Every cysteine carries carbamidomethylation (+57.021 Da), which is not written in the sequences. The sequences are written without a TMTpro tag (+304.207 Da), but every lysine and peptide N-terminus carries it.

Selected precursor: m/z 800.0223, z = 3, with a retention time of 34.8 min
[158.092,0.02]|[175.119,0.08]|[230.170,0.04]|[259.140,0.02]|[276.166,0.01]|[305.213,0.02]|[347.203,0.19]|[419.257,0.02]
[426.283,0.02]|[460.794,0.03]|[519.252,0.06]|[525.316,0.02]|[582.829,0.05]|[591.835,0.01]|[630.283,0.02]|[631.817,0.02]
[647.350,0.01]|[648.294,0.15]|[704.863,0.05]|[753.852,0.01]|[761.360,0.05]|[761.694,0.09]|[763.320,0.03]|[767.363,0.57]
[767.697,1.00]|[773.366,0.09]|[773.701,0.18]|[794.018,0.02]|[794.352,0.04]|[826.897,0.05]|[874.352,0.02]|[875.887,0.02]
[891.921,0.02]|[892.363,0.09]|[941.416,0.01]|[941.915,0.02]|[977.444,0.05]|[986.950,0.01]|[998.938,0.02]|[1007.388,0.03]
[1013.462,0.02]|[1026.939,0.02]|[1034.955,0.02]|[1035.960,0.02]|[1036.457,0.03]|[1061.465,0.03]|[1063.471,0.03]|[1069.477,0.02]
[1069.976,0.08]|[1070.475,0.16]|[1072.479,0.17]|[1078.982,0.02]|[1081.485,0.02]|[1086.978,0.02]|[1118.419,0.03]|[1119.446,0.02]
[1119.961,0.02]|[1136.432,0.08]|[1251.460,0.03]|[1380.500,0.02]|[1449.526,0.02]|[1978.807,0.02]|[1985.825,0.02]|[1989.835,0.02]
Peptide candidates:
  NKS[+79.9663]EDEDEDEGDATR - 99%
Modified residues: phosphorylation on S3
Error: -0.6 ppm
Intensity explained: 70%
Taxon: Homo sapiens
Precursor neutral mass: 2397.045 Da
Fragment assignments: {"158.09": "y1-NH3", "175.12": "y1", "259.14": "y2-NH3", "276.17": "y2", "305.21": "whole tag", "347.20": "y3", "419.26": "b1", "426.28": "b2++", "460.79": "b3-H3PO4++", "519.25": "y5", "525.32": "b4-H3PO4++", "582.83": "b5-H3PO4++", "630.28": "y6-H2O", "631.82": "b5++", "647.35": "b6-H3PO4++", "648.29": "y6", "704.86": "b7-H3PO4++", "753.85": "b7++", "763.32": "y7", "767.36": "precursor-H3PO4+++", "767.70": "precursor-H3PO4+++ isotope", "794.02": "precursor-H2O+++", "794.35": "precursor-NH3+++", "826.90": "b9-H3PO4++", "874.35": "y8-H2O", "875.89": "b9++", "892.36": "y8", "941.42": "y14-H3PO4++", "941.92": "y14-H3PO4++ isotope", "977.44": "b12-H3PO4++", "1007.39": "y9", "1118.42": "y10-H2O", "1136.43": "y10", "1251.46": "y11", "1380.50": "y12", "1449.53": "y13-H3PO4"}

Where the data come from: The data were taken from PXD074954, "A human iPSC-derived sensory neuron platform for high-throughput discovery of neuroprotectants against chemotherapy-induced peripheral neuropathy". The sample is from Homo sapiens. The study builds a human iPSC-derived sensory neuron model of paclitaxel-induced axon degeneration and screens kinase inhibitors for neuroprotection, identifying STE20 kinases (MAP4K4, MINK1, TNIK) as targets. This dataset holds the 24 high-pH reversed-phase fractions of one TMTpro 18plex phosphoproteome multiplex, in which the compared conditions are mixed within each run. Recorded for this sample: run type: fraction series; extract: Fe-NTA phosphopeptide enrichment; fraction: 9. The protease here was trypsin. Precursors were fragmented using HCD; instrument: Orbitrap Ascend.